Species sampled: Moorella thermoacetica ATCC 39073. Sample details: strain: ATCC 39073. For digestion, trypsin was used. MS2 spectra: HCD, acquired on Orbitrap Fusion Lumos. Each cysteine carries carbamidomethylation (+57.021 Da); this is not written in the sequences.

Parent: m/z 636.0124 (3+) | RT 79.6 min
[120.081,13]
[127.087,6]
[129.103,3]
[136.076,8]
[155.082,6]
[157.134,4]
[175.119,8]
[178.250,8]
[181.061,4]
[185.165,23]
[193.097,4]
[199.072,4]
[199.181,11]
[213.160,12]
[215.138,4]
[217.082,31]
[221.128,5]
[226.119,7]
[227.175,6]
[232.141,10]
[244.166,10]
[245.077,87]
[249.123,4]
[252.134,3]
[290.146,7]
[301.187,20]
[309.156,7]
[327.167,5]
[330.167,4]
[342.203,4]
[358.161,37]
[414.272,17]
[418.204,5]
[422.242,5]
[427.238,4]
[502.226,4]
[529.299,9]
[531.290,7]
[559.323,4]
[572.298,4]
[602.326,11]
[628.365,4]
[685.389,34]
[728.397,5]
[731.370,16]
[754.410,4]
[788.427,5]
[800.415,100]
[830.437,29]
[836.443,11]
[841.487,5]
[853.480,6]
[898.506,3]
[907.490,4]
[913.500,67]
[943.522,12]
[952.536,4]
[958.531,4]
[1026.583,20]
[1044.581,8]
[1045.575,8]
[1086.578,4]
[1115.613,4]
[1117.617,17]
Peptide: LVFTEGAAPLAPHTHVVF (0.80)
Measured neutral mass: 1905.015 Da
Fragment ions: 602.326 [y5], 836.443 [y7], 1117.617 [y10], 213.160 [b2], 185.165 [a2], 120.081 [imm F]